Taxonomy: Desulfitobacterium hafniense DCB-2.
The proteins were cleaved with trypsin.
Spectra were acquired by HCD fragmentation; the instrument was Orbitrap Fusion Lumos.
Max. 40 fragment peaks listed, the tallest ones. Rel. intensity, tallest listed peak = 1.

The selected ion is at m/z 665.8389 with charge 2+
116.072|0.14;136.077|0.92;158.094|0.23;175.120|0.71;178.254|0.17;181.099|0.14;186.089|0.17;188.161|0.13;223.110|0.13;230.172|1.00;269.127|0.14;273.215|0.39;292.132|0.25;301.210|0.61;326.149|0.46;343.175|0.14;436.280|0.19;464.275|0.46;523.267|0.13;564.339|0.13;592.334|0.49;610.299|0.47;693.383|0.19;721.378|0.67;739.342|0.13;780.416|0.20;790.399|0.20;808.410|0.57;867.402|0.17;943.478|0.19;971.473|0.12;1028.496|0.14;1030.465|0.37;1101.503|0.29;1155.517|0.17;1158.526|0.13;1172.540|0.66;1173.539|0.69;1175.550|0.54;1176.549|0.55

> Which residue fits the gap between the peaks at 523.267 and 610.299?
gap=87.032; residue=serine (S); residue mass=87.032

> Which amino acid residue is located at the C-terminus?
Arginine, written R.

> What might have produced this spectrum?
(+229.16)-AYQESYGQR - confident, 99%

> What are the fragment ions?
mz,ion
136.077,immonium Y
158.094,y1-17
175.120,y1
186.089,internal-GQ
230.172,tag ion
273.215,a1
292.132,internal-YQ
301.210,b1
343.175,y3-17
436.280,a2
464.275,b2
523.267,y4
564.339,a3
592.334,b3
610.299,y5
693.383,a4
721.378,b4
739.342,y6
780.416,a5
790.399,b5-18
808.410,b5
867.402,y7
943.478,a6
971.473,b6
1028.496,b7
1030.465,y8